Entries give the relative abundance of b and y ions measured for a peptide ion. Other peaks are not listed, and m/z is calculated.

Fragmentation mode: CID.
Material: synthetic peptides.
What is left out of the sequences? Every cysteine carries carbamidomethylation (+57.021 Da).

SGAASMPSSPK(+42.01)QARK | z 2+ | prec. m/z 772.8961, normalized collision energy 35
(1040.585, 1000) "y9"
(520.796, 90) "y9^2"
(629.832, 80) "y11^2"
(1171.541, 80) "b12"
(586.316, 60) "y10^2"
(665.351, 60) "y12^2"
(856.500, 60) "y7"
(1258.657, 60) "y11"
(505.208, 50) "b6"
(943.532, 50) "y8"
(502.310, 40) "y4"
(374.167, 30) "b5"
(428.754, 30) "y7^2"
(699.843, 30) "b14^2"
(700.869, 30) "y13^2"
(729.380, 30) "y14^2"
(602.260, 20) "b7"
(287.135, 10) "b4"
(472.270, 10) "y8^2"
(1043.483, 10) "b11"

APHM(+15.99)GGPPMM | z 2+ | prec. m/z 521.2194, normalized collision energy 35
(446.694, 1000) "b9^2"
(381.174, 380) "b8^2"
(892.380, 230) "b9"
(475.204, 210) "y4"
(437.174, 170) "y8^2"
(567.234, 150) "b6"
(378.152, 110) "y3"
(664.287, 110) "b7"
(332.647, 60) "b7^2"
(453.191, 40) "b4"
(485.701, 40) "y9^2"
(736.283, 40) "y7"
(761.340, 40) "b8"
(150.058, 30) "y1"
(281.099, 30) "y2"
(306.156, 30) "b3"
(510.213, 30) "b5"
(589.247, 30) "y6"
(532.226, 20) "y5"
(873.342, 10) "y8"

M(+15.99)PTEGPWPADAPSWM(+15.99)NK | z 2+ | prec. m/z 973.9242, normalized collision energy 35
(1132.509, 1000) "y10"
(849.392, 625) "y7"
(778.355, 562) "y6"
(1098.456, 396) "b10"
(1472.663, 375) "y13"
(964.419, 354) "y8"
(1415.641, 250) "y12"
(1169.493, 229) "b11"
(815.339, 208) "b7"
(851.880, 188) "y15^2"
(1601.705, 104) "y14"
(736.835, 83) "y13^2"
(900.406, 83) "y16^2"
(1035.456, 83) "y9"
(408.191, 62) "y3"
(475.186, 62) "b4"
(532.207, 62) "b5"
(801.356, 62) "y14^2"
(566.758, 42) "y10^2"
(594.270, 42) "y4"
(681.302, 42) "y5"
(708.324, 42) "y12^2"
(1318.589, 42) "y11"
(1539.657, 42) "b14"
(983.429, 21) "b9"
(1353.578, 21) "b13"
(1702.753, 21) "y15"

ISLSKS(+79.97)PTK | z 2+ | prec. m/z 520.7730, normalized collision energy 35
(464.231, 1000) "y8^2"
(420.715, 940) "y7^2"
(512.212, 830) "y4"
(727.339, 680) "y6"
(345.213, 440) "y3"
(840.423, 420) "y7"
(201.123, 210) "b2"
(640.307, 210) "y5"
(529.334, 130) "b5"
(927.455, 130) "y8"
(401.239, 120) "b4"
(793.386, 80) "b7"
(894.433, 80) "b8"
(314.207, 60) "b3"
(447.720, 50) "b8^2"
(696.333, 50) "b6"
(348.670, 40) "b6^2"
(397.196, 40) "b7^2"
(248.160, 20) "y2"
(320.657, 10) "y5^2"
(364.173, 10) "y6^2"

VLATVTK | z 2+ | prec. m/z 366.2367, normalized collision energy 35
(519.314, 1000) "y5"
(213.160, 370) "b2"
(632.398, 90) "y6"
(448.277, 50) "y4"
(284.197, 30) "b3"
(347.229, 10) "y3"

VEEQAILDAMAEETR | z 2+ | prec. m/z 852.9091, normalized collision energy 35
(1035.478, 1000) "y9"
(922.393, 760) "y8"
(605.289, 460) "y5"
(807.367, 430) "y7"
(1148.562, 390) "y10"
(670.341, 380) "b6"
(736.329, 360) "y6"
(1100.529, 340) "b10"
(783.425, 330) "b7"
(534.252, 270) "y4"
(969.489, 230) "b9"
(1171.566, 180) "b11"
(557.257, 170) "b5"
(898.452, 170) "b8"
(738.854, 160) "y13^2"
(1219.599, 150) "y11"
(405.209, 140) "y3"
(1300.609, 120) "b12"
(574.784, 80) "y10^2"
(1429.651, 80) "b13"
(276.167, 70) "y2"
(486.219, 70) "b4"
(803.375, 70) "y14^2"
(1530.699, 60) "b14"
(674.332, 50) "y12^2"
(358.161, 40) "b3"
(1347.657, 40) "y12"
(404.187, 20) "y7^2"
(518.242, 20) "y9^2"
(610.303, 20) "y11^2"
(1476.700, 20) "y13"
(461.700, 10) "y8^2"

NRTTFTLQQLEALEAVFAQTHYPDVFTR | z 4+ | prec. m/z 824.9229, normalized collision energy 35
(1047.518, 1000) "y18^2"
(890.936, 930) "y15^2"
(982.997, 710) "y17^2"
(947.478, 680) "y16^2"
(741.362, 600) "y12^2"
(790.896, 570) "y13^2"
(667.828, 420) "y11^2"
(1104.060, 380) "y19^2"
(602.328, 290) "b10^2"
(702.367, 290) "b12^2"
(858.949, 240) "b15^2"
(1168.089, 230) "y20^2"
(666.849, 180) "b11^2"
(758.910, 180) "b13^2"
(734.383, 160) "y6"
(545.786, 150) "b9^2"
(1017.536, 150) "b18^2"
(908.484, 140) "b16^2"
(834.447, 120) "b7"
(962.505, 120) "b8"
(982.018, 110) "b17^2"
(721.363, 100) "b6"
(736.376, 100) "y19^3"
(632.309, 90) "y10^2"
(1090.564, 80) "b9"
(522.303, 70) "y4"
(620.315, 70) "b5"
(893.126, 70) "y23^3"
(1034.505, 70) "y8"
(1132.089, 70) "b20^2"
(897.446, 60) "y7"
(1009.513, 60) "y26^3"
(1232.119, 60) "y21^2"
(594.293, 50) "y15^3"
(779.062, 50) "y20^3"
(800.748, 50) "b21^3"
(473.247, 40) "b4"
(568.280, 40) "y9^2"
(942.148, 40) "y24^3"
(1081.566, 40) "b19^2"
(481.756, 30) "b8^2"
(637.330, 30) "y5"
(925.796, 30) "b24^3"
(958.819, 30) "b25^3"
(1200.619, 30) "b21^2"
(1203.648, 30) "b10"
(417.727, 20) "b7^2"
(517.756, 20) "y8^2"
(551.279, 20) "y14^3"
(887.454, 20) "b23^3"
(975.831, 20) "y25^3"
(1007.842, 20) "b26^3"
(1041.524, 20) "b27^3"
(1061.547, 20) "y27^3"
(1135.553, 20) "y9"
(367.695, 10) "y6^2"
(527.600, 10) "y13^3"
(655.667, 10) "y17^3"
(698.681, 10) "y18^3"
(855.103, 10) "b22^3"
(1282.151, 10) "b22^2"
(1288.661, 10) "y22^2"
(1332.691, 10) "b11"

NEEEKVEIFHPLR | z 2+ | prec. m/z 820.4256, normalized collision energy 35
(911.510, 1000) "y7"
(1010.578, 810) "y8"
(669.383, 610) "y5"
(522.315, 500) "y4"
(1255.595, 440) "b10"
(782.467, 420) "y6"
(729.341, 410) "b6"
(385.256, 350) "y3"
(698.883, 300) "y11^2"
(1118.536, 300) "b9"
(634.362, 290) "y10^2"
(1138.673, 280) "y9"
(763.404, 210) "y12^2"
(858.384, 200) "b7"
(971.468, 190) "b8"
(1267.716, 180) "y10"
(733.370, 160) "b12^2"
(373.135, 140) "b3"
(502.178, 140) "b4"
(569.840, 140) "y9^2"
(630.273, 100) "b5"
(1465.732, 80) "b12"
(244.093, 60) "b2"
(486.238, 60) "b8^2"
(559.772, 60) "b9^2"
(628.301, 50) "b10^2"
(1396.758, 40) "y11"
(676.828, 30) "b11^2"
(1352.648, 30) "b11"
(288.203, 20) "y2"
(429.696, 20) "b7^2"
(456.259, 20) "y7^2"

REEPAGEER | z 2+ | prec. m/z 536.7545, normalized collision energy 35
(281.135, 1000) "y5^2"
(769.348, 548) "b7"
(304.162, 452) "y2"
(458.704, 452) "y8^2"
(658.315, 452) "y6"
(898.390, 387) "b8"
(415.194, 323) "b3"
(175.119, 226) "y1"
(286.151, 129) "b2"
(583.283, 129) "b5"
(490.226, 97) "y4"
(512.246, 97) "b4"
(640.305, 97) "b6"
(916.401, 97) "y8"
(787.358, 65) "y7"

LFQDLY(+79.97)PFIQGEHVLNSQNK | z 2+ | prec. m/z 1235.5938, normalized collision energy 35
(1610.828, 1000) "y14"
(983.975, 490) "y16^2"
(860.359, 370) "b6"
(1125.565, 310) "y10"
(703.373, 200) "y6"
(1179.052, 190) "y19^2"
(805.918, 180) "y14^2"
(940.953, 180) "b15^2"
(939.501, 170) "y8"
(590.289, 160) "y5"
(1217.564, 140) "b9"
(927.433, 120) "y15^2"
(476.246, 100) "y4"
(802.442, 100) "y7"
(1253.623, 100) "y11"
(504.245, 90) "b4"
(1345.623, 90) "b10"
(1366.707, 90) "y12"
(1041.488, 80) "y17^2"
(1162.541, 80) "b19^2"
(617.329, 70) "b5"
(1105.518, 70) "y18^2"
(1767.814, 70) "b14"
(1880.898, 70) "b15"
(1104.480, 60) "b8"
(1668.746, 60) "b13"
(1853.858, 60) "y15"
(1531.687, 50) "b12"
(1068.543, 40) "y9"
(997.974, 30) "b16^2"
(389.218, 20) "b3"
(757.392, 20) "y13^2"
(957.412, 20) "b7"
(1402.644, 20) "b11"
(1513.776, 20) "y13"
(1966.942, 10) "y16"

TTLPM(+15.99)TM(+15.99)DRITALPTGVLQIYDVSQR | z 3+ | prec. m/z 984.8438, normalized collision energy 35
(880.452, 1000) "y7"
(738.396, 970) "y13^2"
(767.368, 920) "y6"
(1477.739, 860) "b13"
(1282.161, 720) "b23^2"
(1008.511, 680) "y8"
(1475.785, 680) "y13"
(1093.582, 620) "b20^2"
(1121.595, 590) "y9"
(916.468, 510) "b17^2"
(1319.172, 480) "y23^2"
(739.373, 470) "b13^2"
(1175.113, 390) "b21^2"
(973.010, 380) "b18^2"
(604.305, 370) "y5"
(390.210, 300) "y3"
(880.981, 280) "y16^2"
(1220.663, 250) "y10"
(794.938, 240) "y14^2"
(1277.685, 240) "y11"
(1232.627, 190) "b22^2"
(489.278, 170) "y4"
(1364.655, 170) "b12"
(838.423, 130) "b15^2"
(682.831, 120) "b12^2"
(1037.040, 120) "b19^2"
(1325.677, 110) "b24^2"
(1378.733, 110) "y12"
(1389.706, 110) "b25^2"
(923.385, 100) "b8"
(596.789, 80) "b10^2"
(830.457, 80) "y15^2"
(661.323, 70) "b6"
(866.934, 70) "b16^2"
(1015.573, 70) "y18^2"
(1192.570, 70) "b10"
(1197.128, 70) "y21^2"
(689.870, 60) "y12^2"
(1293.618, 60) "b11"
(303.178, 50) "y2"
(787.899, 50) "b14^2"
(937.523, 50) "y17^2"
(1146.604, 50) "y20^2"
(440.730, 40) "y7^2"
(561.301, 40) "y9^2"
(639.346, 40) "y11^2"
(808.358, 40) "b7"
(1079.486, 40) "b9"
(1270.646, 40) "y22^2"
(540.247, 30) "b9^2"
(610.835, 30) "y10^2"
(647.312, 30) "b11^2"
(1588.869, 30) "y14"
(384.188, 20) "y6^2"
(504.759, 20) "y8^2"
(560.275, 20) "b5"
(1426.238, 20) "y25^2"
(1675.839, 20) "b15"
(1945.013, 20) "b18"
(1732.861, 10) "b16"
(1831.929, 10) "b17"

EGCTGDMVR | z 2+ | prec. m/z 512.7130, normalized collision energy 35
(577.276, 1000) "y5"
(678.324, 550) "y6"
(419.681, 350) "y7^2"
(175.119, 340) "y1"
(274.187, 290) "y2"
(405.228, 290) "y3"
(520.255, 250) "y4"
(347.102, 80) "b3"
(448.150, 80) "b4"
(838.355, 50) "y7"
(339.666, 40) "y6^2"
(850.307, 40) "b8"
(620.198, 30) "b6"
(187.071, 20) "b2"
(751.239, 20) "b7"
(895.376, 20) "y8"